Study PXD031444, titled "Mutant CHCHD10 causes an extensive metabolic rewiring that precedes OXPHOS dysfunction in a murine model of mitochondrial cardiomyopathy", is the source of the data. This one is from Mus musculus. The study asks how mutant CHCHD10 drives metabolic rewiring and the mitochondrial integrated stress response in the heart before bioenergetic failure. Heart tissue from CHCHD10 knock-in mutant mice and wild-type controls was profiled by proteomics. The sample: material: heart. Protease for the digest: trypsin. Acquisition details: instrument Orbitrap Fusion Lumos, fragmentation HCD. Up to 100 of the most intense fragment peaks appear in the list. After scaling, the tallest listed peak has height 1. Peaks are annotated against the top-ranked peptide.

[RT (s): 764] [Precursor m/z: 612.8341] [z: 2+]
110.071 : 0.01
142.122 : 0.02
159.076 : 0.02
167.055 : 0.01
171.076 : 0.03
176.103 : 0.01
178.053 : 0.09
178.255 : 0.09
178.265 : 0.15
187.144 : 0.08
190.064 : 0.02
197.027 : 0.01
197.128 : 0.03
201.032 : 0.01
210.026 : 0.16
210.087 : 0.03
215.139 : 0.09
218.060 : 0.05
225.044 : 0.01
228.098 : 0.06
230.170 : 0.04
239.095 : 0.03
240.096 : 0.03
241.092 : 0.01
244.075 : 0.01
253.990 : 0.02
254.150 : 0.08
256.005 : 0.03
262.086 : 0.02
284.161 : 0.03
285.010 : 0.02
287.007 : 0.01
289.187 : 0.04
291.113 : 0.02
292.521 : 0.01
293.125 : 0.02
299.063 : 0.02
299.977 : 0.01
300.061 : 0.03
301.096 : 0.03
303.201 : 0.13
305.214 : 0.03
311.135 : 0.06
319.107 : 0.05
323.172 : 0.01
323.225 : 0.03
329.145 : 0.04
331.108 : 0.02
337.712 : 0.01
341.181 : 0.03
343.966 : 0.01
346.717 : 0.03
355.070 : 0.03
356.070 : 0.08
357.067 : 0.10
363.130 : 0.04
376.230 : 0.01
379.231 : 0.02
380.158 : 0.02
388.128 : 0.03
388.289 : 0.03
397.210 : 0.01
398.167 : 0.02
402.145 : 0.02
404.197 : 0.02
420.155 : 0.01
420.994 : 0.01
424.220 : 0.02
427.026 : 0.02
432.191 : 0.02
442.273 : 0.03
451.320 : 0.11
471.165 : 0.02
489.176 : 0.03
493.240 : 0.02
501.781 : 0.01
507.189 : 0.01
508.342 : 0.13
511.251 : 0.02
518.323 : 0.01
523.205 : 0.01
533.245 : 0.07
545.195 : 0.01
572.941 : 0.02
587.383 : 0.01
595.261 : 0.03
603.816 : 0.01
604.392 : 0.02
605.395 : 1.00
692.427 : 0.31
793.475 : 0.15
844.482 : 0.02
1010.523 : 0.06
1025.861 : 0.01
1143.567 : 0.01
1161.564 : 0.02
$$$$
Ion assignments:
159.08 → TG internal
187.14 → a2
190.06 → GC[Carbamidomethyl]-CO internal
197.13 → b2-H2O
215.14 → b2
218.06 → GC[Carbamidomethyl] internal
244.08 → C[Carbamidomethyl]T-H2O internal
254.15 → b3-H2O
262.09 → C[Carbamidomethyl]T internal
301.10 → TGC[Carbamidomethyl]-H2O internal
305.21 → intact tag
319.11 → TGC[Carbamidomethyl] internal
337.71 → y4-H2O 2+
346.72 → y4 2+
404.20 → a4
420.16 → TGC[Carbamidomethyl]T internal
432.19 → b4
451.32 → y1
508.34 → y2
587.38 → y3-H2O
605.40 → y3
692.43 → y4
793.48 → y5
1010.52 → y7
Match: ITGC[Carbamidomethyl]TSPGK[TMTpro] (99%)
Mods: carbamidomethylation on C4 and a TMTpro tag on K9
Elemental formula: C45[13C]7H90N12[15N]2O17S
Precursor error: +2.6 ppm
Intensity explained: 51%
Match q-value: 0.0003
Protein: T-complex protein 1 subunit delta (Cct4, P80315)
Residues: 376-384
Protein's organism: Mus musculus
Precursor neutral mass: 1223.654 Da